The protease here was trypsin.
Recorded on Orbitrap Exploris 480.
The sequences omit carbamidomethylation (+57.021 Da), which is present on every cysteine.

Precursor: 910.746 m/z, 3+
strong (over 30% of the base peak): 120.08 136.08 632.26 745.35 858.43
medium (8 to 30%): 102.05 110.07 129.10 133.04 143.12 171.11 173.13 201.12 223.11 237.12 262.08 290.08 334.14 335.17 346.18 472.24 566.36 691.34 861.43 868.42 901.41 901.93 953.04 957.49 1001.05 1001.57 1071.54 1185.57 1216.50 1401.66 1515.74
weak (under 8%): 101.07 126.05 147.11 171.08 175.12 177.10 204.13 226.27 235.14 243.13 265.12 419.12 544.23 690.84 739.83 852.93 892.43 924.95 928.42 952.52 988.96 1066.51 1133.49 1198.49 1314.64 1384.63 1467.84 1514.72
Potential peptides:
1. LSYTCEEGFEISENNVIICHMGK: 99%
Modifications: only the fixed ones
Cleavages seen: 16 of 22
Stretches of unproven order: L1-S2, Y3-T4, C5-E6, E7-E10
Identified fragments: 102.05 is imm. E, 110.07 is imm. H, 120.08 is imm. F, 129.10 is y(1)-H2O, 133.04 is imm. C(cam), 136.08 is imm. Y, 147.11 is y(1), 173.13 is a(2), 201.12 is b(2), 204.13 is y(2), 237.12 is int YT-CO, 243.13 is int EI, 262.08 is int TC, 265.12 is int YT, 290.08 is int CE, 334.14 is int EGF, 335.17 is y(3), 346.18 is b(3)-H2O, 419.12 is int CEE, 472.24 is y(4), 632.26 is y(5), 745.35 is y(6), 858.43 is y(7), 957.49 is y(8), 988.96 is y(17)²⁺, 1071.54 is y(9), 1133.49 is y(19)²⁺, 1185.57 is y(10), 1198.49 is b(10)-H2O, 1216.50 is b(10), 1314.64 is y(11), 1384.63 is y(12)-NH3, 1401.66 is y(12), 1514.72 is y(13)